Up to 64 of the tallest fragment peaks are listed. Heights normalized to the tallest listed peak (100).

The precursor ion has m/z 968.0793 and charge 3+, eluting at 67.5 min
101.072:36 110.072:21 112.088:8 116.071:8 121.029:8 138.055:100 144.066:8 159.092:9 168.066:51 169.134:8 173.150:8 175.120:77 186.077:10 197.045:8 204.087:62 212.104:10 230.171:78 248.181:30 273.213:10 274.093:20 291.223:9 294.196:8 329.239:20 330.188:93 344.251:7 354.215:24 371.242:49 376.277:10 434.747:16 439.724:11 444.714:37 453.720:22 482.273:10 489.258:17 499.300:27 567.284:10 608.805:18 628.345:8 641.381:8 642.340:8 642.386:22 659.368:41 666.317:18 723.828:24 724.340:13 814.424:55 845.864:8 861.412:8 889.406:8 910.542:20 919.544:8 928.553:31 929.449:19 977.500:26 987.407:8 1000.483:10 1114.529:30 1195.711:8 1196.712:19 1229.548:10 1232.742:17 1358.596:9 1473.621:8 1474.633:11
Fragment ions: y1+ = 175.12; y3+ = 371.24; y4+ = 499.30; y5+ = 628.35; y6+ = 814.42; y7+ = 929.45; y8+ = 1000.48; y9+ = 1114.53; y10+ = 1229.55; y11+ = 1358.60; y12+ = 1473.62; b4+ = 659.37; b4++ = 330.19; b6++ = 453.72; b8++ = 567.28; y3-NH3+ = 354.22; y4-NH3+ = 482.27; b4-NH3+ = 642.34; b6-NH3+ = 889.41; b6-H2O++ = 444.71; b9-H3PO4++ = 608.81; b10-H3PO4++ = 666.32; b11-H3PO4++ = 723.83; b13-H3PO4++ = 845.86; imm Q = 101.07; imm R-NH3 = 112.09; imm W = 159.09; intact tag = 230.17; y12+ isotope = 1474.63
Top candidate: [+229.1629]-RSADC[+57.0215]SVQT[+79.9663]DDEDNADWEQPVR
ID confidence: high
Mods: a TMT 6/10/11-plex tag on the N-terminus, carbamidomethylation on C5 and phosphorylation on T9; Elemental formula: C111[13C]4H178N34[15N]O49PS; Calculated mass: 2901.2075 Da; Share of listed intensity explained: 54%; Bond coverage: 14 of 21; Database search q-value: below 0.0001; Species: Mus musculus; Observed mass: 2901.216 Da; Order not shown by the fragments: R1-D4, C5-S6, V7-Q8, T9-D10, P20-V21

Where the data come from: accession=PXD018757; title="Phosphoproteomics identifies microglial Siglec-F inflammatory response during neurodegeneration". This one is from Mus musculus. Sample details: method: TMT labelled, phosphopeptide enrichment, LC-MS/MS. The protease used was trypsin. Fragmentation mode: HCD.